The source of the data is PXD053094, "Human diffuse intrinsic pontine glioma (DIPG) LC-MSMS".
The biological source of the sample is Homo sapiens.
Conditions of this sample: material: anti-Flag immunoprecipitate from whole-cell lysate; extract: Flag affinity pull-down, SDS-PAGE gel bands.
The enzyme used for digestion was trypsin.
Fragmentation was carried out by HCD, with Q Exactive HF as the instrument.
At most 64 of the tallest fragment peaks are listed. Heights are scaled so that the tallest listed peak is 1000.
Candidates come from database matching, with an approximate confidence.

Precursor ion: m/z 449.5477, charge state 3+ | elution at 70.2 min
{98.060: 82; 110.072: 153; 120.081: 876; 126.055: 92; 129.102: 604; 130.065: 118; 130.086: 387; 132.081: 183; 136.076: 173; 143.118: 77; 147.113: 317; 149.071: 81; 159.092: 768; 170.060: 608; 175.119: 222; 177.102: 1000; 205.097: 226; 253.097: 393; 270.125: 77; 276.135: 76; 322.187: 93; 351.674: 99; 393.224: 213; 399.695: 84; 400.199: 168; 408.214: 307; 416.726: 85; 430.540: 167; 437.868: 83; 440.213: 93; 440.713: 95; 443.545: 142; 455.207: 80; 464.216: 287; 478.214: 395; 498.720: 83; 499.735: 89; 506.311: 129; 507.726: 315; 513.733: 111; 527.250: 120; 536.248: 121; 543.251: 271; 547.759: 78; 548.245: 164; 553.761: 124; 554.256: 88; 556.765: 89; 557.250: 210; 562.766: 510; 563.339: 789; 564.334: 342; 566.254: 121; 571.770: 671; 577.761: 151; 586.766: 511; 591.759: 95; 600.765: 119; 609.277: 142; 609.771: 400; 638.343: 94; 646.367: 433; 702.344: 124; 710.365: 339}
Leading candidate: not identified
Measured neutral mass: 1345.621 Da